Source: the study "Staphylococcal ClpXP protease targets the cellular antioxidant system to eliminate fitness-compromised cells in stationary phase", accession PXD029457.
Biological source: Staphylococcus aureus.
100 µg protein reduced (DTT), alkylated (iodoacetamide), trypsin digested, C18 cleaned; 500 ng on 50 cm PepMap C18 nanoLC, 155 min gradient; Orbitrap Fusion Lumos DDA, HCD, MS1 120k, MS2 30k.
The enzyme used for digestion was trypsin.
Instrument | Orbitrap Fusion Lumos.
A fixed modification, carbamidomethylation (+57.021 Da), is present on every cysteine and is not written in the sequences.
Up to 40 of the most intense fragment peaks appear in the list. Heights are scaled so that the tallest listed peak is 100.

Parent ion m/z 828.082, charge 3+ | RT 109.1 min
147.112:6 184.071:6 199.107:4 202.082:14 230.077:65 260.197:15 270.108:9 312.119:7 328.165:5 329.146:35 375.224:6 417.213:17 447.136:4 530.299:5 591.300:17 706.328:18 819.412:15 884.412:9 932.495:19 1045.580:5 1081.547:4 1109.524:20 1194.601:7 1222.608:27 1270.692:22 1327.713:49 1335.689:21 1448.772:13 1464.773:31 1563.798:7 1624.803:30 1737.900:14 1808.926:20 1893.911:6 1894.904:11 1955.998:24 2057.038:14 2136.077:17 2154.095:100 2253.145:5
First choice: NDVPTFAICHGPQILIDTDDLK (very strong, 99%)
PTMs: only the fixed ones | Backbone bonds with an ion: 18 of 21 | Species: Staphylococcus aureus | Residues the ladder does not order: N1-D2, P12-Q13, T18-D19
Matched peaks: 147.112 is y1, 199.107 is int PT, 202.082 is a2, 230.077 is b2, 260.197 is y2, 312.119 is b3-NH3, 329.146 is b3, 375.224 is y3, 417.213 is int PTFA, 447.136 is int DTDD, 530.299 is int PTFAI, 591.300 is y5, 706.328 is y6, 819.412 is y7, 932.495 is y8, 1045.580 is y9, 1270.692 is y11, 1327.713 is y12, 1464.773 is y13, 1624.803 is y14, 1737.900 is y15, 1808.926 is y16, 1955.998 is y17, 2057.038 is y18, 2136.077 is y19-H2O, 2154.095 is y19, 2253.145 is y20